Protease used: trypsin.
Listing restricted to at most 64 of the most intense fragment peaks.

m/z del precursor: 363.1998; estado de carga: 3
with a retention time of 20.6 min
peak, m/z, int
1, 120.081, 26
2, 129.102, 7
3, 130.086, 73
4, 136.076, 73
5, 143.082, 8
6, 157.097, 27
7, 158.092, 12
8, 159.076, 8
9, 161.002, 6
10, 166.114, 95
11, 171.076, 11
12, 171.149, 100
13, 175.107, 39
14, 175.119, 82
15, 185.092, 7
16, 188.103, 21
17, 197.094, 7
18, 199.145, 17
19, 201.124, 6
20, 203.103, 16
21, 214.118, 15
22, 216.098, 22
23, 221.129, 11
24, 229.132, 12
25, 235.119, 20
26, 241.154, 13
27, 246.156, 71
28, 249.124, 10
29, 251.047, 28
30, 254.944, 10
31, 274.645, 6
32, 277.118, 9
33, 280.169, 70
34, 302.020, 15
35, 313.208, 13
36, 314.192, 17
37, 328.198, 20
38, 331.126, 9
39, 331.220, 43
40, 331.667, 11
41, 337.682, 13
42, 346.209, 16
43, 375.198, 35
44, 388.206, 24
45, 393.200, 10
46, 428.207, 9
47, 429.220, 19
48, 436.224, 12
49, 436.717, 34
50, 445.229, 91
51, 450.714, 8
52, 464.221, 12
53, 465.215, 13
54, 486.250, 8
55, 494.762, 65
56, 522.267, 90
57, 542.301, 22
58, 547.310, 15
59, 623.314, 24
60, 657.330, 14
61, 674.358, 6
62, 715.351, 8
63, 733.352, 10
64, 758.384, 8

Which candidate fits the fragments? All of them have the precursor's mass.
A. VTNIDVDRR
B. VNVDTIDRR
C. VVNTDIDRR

(C)
Matched fragment ions of the b and y series: 5 for A, 8 for B and 10 for C.

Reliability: 99%
Matched peaks: 158.092 is y(1)-NH3, 166.114 is y(2)^2+, 171.149 is a(2), 175.119 is y(1), 188.103 is NT-CO internal, 199.145 is b(2), 214.118 is VN internal, 216.098 is NT internal, 280.169 is y(4)^2+, 313.208 is y(2)-H2O, 314.192 is y(2)-NH3, 331.126 is NTD internal, 331.220 is y(2), 337.682 is y(5)^2+, 388.206 is y(6)^2+, 429.220 is y(3)-NH3, 436.224 is y(7)-H2O^2+, 436.717 is y(7)-NH3^2+, 445.229 is y(7)^2+, 486.250 is y(8)-NH3^2+, 494.762 is y(8)^2+, 542.301 is y(4)-NH3, 657.330 is y(5)-NH3, 674.358 is y(5), 758.384 is y(6)-NH3